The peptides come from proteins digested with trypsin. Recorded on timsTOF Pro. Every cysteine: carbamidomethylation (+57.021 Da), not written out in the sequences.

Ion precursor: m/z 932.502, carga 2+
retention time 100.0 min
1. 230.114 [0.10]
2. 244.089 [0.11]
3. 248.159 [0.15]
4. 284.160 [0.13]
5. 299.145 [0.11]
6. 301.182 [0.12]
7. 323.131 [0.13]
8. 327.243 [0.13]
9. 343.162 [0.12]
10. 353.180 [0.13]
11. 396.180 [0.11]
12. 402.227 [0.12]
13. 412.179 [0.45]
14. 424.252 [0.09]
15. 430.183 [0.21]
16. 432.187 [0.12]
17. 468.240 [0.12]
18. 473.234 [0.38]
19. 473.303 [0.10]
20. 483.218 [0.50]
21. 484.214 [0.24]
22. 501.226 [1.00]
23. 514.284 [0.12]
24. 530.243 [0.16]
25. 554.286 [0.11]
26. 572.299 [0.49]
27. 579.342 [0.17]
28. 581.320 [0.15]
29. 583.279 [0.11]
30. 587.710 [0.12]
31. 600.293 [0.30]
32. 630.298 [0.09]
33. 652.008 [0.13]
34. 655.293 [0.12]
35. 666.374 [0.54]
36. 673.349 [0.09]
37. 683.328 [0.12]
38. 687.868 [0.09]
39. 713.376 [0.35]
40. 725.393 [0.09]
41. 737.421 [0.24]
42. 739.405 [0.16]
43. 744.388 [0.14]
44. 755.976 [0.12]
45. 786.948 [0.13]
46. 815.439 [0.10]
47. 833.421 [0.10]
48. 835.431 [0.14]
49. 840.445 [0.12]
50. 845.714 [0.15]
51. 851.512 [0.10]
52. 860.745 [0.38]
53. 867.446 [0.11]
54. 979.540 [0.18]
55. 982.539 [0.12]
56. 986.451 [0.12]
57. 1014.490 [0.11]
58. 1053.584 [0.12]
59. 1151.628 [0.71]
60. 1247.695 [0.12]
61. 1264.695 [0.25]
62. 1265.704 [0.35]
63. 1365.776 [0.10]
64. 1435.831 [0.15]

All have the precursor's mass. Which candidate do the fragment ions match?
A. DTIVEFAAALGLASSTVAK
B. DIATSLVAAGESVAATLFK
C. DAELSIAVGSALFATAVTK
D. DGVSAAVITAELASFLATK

D, i.e. DGVSAAVITAELASFLATK. The counts of b and y ions that match are 0 for A, 1 for B, 4 for C and 11 for D.

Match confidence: 0.99
Peak annotations:
248.159 → y2
301.182 → y3-H2O
412.179 → b5-H2O
430.183 → b5
473.234 → a6
483.218 → b6-H2O
501.226 → b6
572.299 → a7
579.342 → y5
600.293 → b7
666.374 → y6
713.376 → b8
737.421 → y7
867.446 → b10-H2O
979.540 → y9
1014.490 → b11
1151.628 → y11
1247.695 → y12-NH3
1264.695 → y12
1265.704 → y12 isotope